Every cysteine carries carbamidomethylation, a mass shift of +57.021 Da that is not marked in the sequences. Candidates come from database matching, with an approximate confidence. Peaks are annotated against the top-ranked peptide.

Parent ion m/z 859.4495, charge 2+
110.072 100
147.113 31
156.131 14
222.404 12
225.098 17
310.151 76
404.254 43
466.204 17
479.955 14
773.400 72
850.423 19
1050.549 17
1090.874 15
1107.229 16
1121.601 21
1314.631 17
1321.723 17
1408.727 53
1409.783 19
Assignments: 110.072 -> H immonium; 147.113 -> y1; 225.098 -> int(HS); 310.151 -> b3; 404.254 -> y4; 466.204 -> b5-H2O; 773.400 -> y14(2+); 1050.549 -> y9; 1121.601 -> y10; 1314.631 -> b12; 1321.723 -> y12; 1408.727 -> y13
Top hit: TAHSSLALFRDDTGVK [fairly high]
Precursor error: +2.9 ppm | Matched intensity: 81% | Bonds covered: 7 of 15 | Protein: SPRY domain-containing protein 4 (SPRYD4, Q8WW59) | Location: 38-53 | Taxon: Homo sapiens | Measured neutral mass: 1716.884 Da

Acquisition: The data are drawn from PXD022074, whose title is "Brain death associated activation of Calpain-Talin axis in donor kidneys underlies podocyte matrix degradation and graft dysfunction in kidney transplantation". The sample is from Homo sapiens. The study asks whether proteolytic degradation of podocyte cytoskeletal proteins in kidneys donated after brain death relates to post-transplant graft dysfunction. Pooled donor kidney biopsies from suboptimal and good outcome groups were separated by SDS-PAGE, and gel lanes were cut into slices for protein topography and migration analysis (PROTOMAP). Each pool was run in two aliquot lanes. Sample conditions: run type: fraction series; material: kidney cortex biopsy, pooled; fraction: gel slice 20. Digestion enzyme: trypsin. Mass spectrometer: Q Exactive HF.